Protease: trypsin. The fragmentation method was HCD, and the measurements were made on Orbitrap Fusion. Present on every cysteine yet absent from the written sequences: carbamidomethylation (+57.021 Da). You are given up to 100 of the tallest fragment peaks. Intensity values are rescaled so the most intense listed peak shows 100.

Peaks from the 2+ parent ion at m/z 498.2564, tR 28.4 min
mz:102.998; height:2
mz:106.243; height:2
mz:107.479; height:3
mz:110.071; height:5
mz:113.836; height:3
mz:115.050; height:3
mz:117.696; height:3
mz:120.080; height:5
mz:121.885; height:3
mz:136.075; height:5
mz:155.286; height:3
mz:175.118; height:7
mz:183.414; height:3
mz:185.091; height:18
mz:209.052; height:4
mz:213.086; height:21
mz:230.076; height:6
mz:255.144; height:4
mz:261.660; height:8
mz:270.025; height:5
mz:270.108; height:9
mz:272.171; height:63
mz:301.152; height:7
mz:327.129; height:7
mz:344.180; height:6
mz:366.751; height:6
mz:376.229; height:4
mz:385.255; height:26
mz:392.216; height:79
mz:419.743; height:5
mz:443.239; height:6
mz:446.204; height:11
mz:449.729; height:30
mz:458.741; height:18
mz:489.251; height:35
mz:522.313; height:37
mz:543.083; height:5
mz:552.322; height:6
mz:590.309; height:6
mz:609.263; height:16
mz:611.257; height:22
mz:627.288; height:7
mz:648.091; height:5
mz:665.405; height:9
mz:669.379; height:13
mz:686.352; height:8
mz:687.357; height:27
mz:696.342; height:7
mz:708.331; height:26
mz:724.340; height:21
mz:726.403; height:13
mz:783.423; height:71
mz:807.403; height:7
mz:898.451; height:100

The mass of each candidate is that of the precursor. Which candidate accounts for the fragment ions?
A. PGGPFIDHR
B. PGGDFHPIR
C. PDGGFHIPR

PDGGFHIPR (C). Count of matched b and y ions: 5 for A, 9 for B and 16 for C.

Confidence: secure
Annotated peaks: 110.07: H immonium | 115.05: int GG | 120.08: F immonium | 175.12: y1 | 185.09: a2 | 213.09: b2 | 230.08: int DGG | 255.14: y2-17 | 261.66: y4(2+) | 270.11: b3 | 272.17: y2 | 327.13: b4 | 385.26: y3 | 392.22: y7(2+) | 449.73: y8(2+) | 489.25: precursor-18(2+) | 522.31: y4 | 611.26: b6 | 669.38: y5 | 696.34: a7 | 724.34: b7 | 726.40: y6 | 783.42: y7 | 898.45: y8